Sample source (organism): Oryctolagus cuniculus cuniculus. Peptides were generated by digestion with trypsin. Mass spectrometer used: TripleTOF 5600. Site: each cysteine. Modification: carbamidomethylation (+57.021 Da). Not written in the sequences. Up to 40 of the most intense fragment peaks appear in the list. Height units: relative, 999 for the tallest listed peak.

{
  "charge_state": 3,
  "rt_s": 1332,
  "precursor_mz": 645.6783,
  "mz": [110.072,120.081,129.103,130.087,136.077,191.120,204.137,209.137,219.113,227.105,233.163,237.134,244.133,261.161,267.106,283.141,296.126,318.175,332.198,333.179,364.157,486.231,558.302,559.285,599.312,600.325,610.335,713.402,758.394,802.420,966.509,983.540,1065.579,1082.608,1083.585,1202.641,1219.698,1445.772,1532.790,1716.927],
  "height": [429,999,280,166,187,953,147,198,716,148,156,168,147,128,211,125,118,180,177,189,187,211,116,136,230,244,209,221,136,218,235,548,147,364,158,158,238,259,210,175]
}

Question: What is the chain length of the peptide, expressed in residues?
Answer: Peptide length = 18 residues.

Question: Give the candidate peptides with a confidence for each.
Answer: AFLASPEHVNRPINANGK
Confidence: confident, 99%

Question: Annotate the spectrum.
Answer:
- immonium F, 120.081
- a2, 191.120
- b2, 219.113
- y9, 983.540
- immonium H, 110.072
- y10, 1082.608
- y1-H2O, 129.103
- y13, 1445.772
- y9-NH3, 966.509
- y6-NH3, 599.312
- y7, 713.402
- y15²⁺, 802.420
- y5-NH3, 486.231
- y14, 1532.790
- y11²⁺, 610.335
- y3, 318.175
- b3, 332.198
- y16, 1716.927
- int. HV, 237.134
- y1-NH3, 130.087
- y11-NH3, 1202.641
- int. FL-CO, 233.163
- y2, 204.137
- y10-NH3, 1065.579
- y14-NH3²⁺, 758.394
- int. FL, 261.161

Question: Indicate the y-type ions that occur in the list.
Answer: y2, y3, y7, y9, y10, y11, y13, y14, y15 and y16.

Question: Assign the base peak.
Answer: Peak at m/z 120.081, assigned immonium F: the immonium ion of phenylalanine.